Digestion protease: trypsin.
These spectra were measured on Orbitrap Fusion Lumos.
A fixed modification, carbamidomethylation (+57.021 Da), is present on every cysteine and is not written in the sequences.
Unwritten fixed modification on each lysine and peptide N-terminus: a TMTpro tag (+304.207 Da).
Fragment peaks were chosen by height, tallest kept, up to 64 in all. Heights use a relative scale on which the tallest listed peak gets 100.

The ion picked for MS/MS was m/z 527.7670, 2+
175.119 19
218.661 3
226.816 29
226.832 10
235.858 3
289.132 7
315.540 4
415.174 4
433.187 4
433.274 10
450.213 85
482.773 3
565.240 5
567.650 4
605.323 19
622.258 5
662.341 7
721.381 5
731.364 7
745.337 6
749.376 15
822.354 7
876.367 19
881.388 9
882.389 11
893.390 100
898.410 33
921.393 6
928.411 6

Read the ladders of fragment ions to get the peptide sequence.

A neutral mass of 1053.519 Da follows from the precursor at m/z 527.7670 with charge 2+.

y ions in order from the C-terminus, measured from water plus a proton (19.018):
y1 175.119: +156.101 = R
y(n) 450.213: +275.094 = perhaps M(+15.99) + Q (order unknown)
y(n) 565.240: +115.027 = D
y(n) 622.258: +57.018 = G
Last y ion to whole peptide (MH+): 432.27 = Q with the terminal +304.21

Reading the b ions from the N-terminus, with a proton (1.007) as the start:
b1 433.274: +432.267 = Q with the terminal +304.21
b3 605.323: +172.049 = perhaps D + G (order unknown)
b4 662.341: +57.018 = G
b5 749.376: +87.035 = S
Step from the last b ion to MH+ less water: 287.14 = perhaps M + R, or T + W (order unknown)

The complement of y 175.119 lies 131.04 from b 749.376: M

Peptide match QGDGSMR; calc. mass 1053.520 Da.

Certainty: 0.99
Assigned peaks:
175.119,y1
289.132,y2-NH3
433.187,y4-NH3
433.274,b1
450.213,y4
565.240,y5
605.323,b3
622.258,y6
662.341,b4
721.381,a5
731.364,b5-H2O
749.376,b5